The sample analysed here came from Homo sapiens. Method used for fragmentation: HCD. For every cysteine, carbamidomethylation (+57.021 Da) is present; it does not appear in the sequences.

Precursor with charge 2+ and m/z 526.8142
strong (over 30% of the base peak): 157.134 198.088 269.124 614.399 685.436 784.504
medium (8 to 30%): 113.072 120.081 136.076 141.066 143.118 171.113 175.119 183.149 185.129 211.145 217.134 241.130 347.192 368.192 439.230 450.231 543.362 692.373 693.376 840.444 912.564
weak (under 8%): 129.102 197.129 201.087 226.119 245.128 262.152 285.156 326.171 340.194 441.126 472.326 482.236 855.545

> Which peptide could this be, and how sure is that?
  (carb)-PGAVAAAAILR (prob. 99%)

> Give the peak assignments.
mz,ion
175.119,y(1)
472.326,y(4)
543.362,y(5)
614.399,y(6)
685.436,y(7)
784.504,y(8)
855.545,y(9)
912.564,y(10)
141.066,b(1)
198.088,b(2)
269.124,b(3)
368.192,b(4)
439.230,b(5)
113.072,a(1)
241.130,a(3)
143.118,internal-AV-28
157.134,internal-AI-28
171.113,internal-AV
185.129,internal-AI
285.156,internal-AAAA

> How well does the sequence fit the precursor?
Referenced to the computed m/z of 526.8142, the error is 0.0 ppm.

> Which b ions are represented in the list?
b1, b2, b3, b4 and b5.

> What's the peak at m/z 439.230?
Peak m/z 439.230 -> b(5): the first 5 residues (PGAVA), charge 1+.

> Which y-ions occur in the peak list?
y1, y4, y5, y6, y7, y8, y9 and y10.